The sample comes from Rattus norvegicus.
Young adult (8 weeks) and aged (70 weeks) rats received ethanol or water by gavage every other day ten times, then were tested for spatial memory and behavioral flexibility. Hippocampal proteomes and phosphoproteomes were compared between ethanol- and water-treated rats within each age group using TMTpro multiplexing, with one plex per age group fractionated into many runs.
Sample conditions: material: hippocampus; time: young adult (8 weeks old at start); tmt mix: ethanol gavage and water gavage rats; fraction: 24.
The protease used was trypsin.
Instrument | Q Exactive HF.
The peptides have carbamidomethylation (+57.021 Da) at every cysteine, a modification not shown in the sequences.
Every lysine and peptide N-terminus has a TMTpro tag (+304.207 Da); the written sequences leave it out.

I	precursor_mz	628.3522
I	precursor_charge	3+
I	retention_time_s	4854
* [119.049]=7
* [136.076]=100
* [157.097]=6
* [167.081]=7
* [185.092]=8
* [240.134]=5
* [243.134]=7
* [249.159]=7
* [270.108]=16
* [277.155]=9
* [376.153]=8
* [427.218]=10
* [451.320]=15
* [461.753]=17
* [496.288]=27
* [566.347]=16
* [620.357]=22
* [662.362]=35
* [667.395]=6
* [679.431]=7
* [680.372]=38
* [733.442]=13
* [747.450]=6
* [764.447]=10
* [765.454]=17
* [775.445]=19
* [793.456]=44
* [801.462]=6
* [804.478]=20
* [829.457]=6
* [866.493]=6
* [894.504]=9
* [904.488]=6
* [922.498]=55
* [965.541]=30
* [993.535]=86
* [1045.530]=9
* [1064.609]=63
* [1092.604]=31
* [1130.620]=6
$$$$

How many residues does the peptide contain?
12 amino acid residues.

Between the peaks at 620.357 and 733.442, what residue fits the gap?
The gap equals 113.085 and corresponds to leucine or isoleucine (L/I), which has a residue mass of 113.084.

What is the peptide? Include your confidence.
{"SLDIAPGDMLDK": "very high"}

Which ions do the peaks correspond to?
451.320 y1+ | 566.347 y2+ | 620.357 b3+ | 679.431 y3+ | 733.442 b4+ | 804.478 b5+

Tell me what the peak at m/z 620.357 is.
m/z 620.357 is due to b3+, that is, the first 3 residues (SLD), charge 1+.

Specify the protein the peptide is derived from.
tRNA N6-adenosine threonylcarbamoyltransferase, mitochondrial (Osgepl1, Q4V7F3), residues 192 to 203.